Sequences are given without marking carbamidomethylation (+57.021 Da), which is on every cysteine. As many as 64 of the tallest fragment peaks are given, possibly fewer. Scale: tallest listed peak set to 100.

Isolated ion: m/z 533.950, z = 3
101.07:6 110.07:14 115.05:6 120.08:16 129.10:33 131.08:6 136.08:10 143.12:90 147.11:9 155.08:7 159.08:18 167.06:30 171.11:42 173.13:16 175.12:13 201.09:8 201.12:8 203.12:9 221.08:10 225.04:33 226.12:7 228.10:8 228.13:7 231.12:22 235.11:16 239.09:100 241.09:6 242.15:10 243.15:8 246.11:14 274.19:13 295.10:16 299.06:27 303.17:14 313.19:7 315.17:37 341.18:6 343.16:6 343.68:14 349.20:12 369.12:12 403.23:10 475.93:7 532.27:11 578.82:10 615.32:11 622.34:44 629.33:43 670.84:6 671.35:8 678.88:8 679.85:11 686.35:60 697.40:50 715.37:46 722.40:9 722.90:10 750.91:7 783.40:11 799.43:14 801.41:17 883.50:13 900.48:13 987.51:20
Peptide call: GLAENKSTLGPEEVR (firm)
Calculated monoisotopic mass: 1598.8264 Da
Protein's organism: Homo sapiens
Neutral mass: 1598.828 Da
Stretches of unproven order: G1-L2, N5-K6
Ions assigned:
143.12,a2
155.08,internal-GP
171.11,b2
175.12,y1
201.09,internal-AE
242.15,b3
243.15,internal-NK
274.19,y2
315.17,y5^2
343.68,y6^2
403.23,y3
532.27,y4
615.32,y11^2
629.33,y5
670.84,y12-H2O^2
671.35,y12-H2O^2 iso1
679.85,y12^2
686.35,y6
715.37,y13^2
783.40,b8-H2O
799.43,y7
801.41,b8
900.48,y8
987.51,y9

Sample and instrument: Sample organism: Homo sapiens. The sample: extract: K-GG peptide immunoprecipitation; treatment: none. Proteolysis was carried out with trypsin. Fragmented using HCD.